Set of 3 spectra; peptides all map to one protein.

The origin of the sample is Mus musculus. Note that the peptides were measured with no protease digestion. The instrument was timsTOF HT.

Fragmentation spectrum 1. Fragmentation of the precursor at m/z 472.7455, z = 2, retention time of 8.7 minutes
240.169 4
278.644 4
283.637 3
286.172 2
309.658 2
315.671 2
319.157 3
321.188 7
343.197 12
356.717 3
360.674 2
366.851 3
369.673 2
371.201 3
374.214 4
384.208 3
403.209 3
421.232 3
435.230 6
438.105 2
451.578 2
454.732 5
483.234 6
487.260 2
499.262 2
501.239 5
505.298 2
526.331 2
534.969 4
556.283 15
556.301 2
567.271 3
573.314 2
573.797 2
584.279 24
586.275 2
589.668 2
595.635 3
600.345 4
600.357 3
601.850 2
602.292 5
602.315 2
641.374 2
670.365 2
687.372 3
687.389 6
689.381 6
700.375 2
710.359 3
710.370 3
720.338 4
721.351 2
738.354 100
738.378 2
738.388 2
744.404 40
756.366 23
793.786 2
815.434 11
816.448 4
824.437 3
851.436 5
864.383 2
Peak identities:
  343.20 y4
  369.67 b8-18^2+
  435.23 b9^2+
  483.23 b5-18
  501.24 b5
  584.28 b6-18
  600.35 y6
  602.29 b6
  670.37 y7-17
  687.37 y7
  738.35 b8-18
  744.40 y8
  756.37 b8
  815.43 y9
  851.44 b9-18
Sequence: EAGSRTPGLG
P(correct): 99%
Lower-ranked matches: none

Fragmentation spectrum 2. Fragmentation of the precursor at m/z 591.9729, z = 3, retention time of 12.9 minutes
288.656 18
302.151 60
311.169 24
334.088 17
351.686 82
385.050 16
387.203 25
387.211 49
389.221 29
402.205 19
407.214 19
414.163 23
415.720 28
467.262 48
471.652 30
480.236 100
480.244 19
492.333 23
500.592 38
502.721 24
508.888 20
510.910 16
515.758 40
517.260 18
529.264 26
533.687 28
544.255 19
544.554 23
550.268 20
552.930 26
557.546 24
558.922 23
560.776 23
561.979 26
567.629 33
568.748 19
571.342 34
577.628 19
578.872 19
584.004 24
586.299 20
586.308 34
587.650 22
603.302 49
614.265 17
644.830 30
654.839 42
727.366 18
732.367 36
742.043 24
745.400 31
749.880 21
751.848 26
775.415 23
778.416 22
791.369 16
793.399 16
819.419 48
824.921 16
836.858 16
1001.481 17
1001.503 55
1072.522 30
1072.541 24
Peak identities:
  302.15 b6^2+
  351.69 b7^2+
  387.20 b8^2+
  415.72 b9^2+
  480.24 b10^2+
  515.76 b11^2+
  586.30 p-17^3+
  586.31 y13^2+
  603.30 b6
  654.84 y14^2+
  727.37 y8-17
  775.42 y17^2+
  793.40 b17^2+
  1001.50 y11
  1072.54 y12
Sequence: HSLGAHVAGEAGSRTPGLG
P(correct): 99%
Lower-ranked matches: none

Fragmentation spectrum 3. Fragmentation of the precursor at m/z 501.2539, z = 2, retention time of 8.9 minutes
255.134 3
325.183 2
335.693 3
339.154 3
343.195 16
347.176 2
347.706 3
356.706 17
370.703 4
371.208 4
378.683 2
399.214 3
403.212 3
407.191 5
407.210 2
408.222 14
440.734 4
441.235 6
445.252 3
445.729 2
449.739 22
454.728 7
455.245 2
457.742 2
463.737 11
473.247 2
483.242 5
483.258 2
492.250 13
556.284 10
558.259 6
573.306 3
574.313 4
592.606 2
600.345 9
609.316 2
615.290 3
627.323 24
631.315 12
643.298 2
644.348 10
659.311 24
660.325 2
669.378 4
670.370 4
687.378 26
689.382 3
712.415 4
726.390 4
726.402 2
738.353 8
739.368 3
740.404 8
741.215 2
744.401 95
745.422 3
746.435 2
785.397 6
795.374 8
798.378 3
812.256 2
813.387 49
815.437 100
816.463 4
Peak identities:
  343.20 y4
  378.68 b8^2+
  399.21 y9-18^2+
  407.19 b9^2+
  408.22 y9^2+
  454.73 b10-18^2+
  463.74 b10^2+
  492.25 p-18^2+
  558.26 b6
  600.35 y6
  631.32 a7
  659.31 b7
  687.38 y7
  726.39 y8-18
  738.35 b8-18
  744.40 y8
  795.37 b9-18
  813.39 b9
  815.44 y9
Sequence: GEAGSRTPGLG
P(correct): 99%
Lower-ranked matches: none

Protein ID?
Inactive pancreatic lipase-related protein 1 (Pnliprp1, Q5BKQ4).

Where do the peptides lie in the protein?
HSLGAHVAGEAGSRTPGLG (170-188), GEAGSRTPGLG (178-188), EAGSRTPGLG (179-188).

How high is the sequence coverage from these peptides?
19 of 473 residues; coverage 4%.